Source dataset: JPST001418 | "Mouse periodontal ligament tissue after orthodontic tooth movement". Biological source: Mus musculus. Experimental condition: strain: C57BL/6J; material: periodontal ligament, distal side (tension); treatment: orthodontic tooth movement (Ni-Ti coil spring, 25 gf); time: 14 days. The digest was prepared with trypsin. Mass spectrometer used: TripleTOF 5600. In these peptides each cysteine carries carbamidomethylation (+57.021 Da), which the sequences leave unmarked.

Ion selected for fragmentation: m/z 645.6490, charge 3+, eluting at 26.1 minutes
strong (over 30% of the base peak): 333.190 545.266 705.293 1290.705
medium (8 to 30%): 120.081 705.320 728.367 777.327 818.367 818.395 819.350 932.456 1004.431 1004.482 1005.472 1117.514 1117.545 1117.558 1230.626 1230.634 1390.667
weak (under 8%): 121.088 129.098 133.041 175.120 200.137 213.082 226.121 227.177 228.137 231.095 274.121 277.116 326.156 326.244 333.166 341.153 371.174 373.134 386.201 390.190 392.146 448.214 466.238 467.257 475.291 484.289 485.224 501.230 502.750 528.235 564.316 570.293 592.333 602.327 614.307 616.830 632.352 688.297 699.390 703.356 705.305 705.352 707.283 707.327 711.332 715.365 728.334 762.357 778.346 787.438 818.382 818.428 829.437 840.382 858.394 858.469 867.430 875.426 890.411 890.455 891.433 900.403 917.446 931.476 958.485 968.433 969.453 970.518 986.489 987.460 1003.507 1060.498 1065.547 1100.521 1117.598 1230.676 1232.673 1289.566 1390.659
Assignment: NLKQEDFELLCPDGTR
Probability correct: 99%
Calculated monoisotopic mass: 1933.9204 Da
Mass error: +2.5 ppm
Bond coverage: 11 of 15
Assigned peaks: y5 545.27, y6 705.29, y3 333.19, b8 1004.48, b9 1117.56, b11 1390.67, b6 728.37, b10 1230.63, immonium F 120.08, y8 931.48, y4 448.21, b7 875.43, b2 228.14, y1 175.12, internal LC 274.12, internal KQED 501.23, b9-NH3 1100.52, internal LL 227.18, y8++ 466.24, b6-NH3 711.33, y7 818.38, y9 1060.50, internal QED 373.13, b4-NH3 467.26, b4 484.29, y5-NH3 528.24, b8-NH3 987.46, internal EDF 392.15, b7-NH3 858.39, internal LCP 371.17, a2 200.14, internal KQE 386.20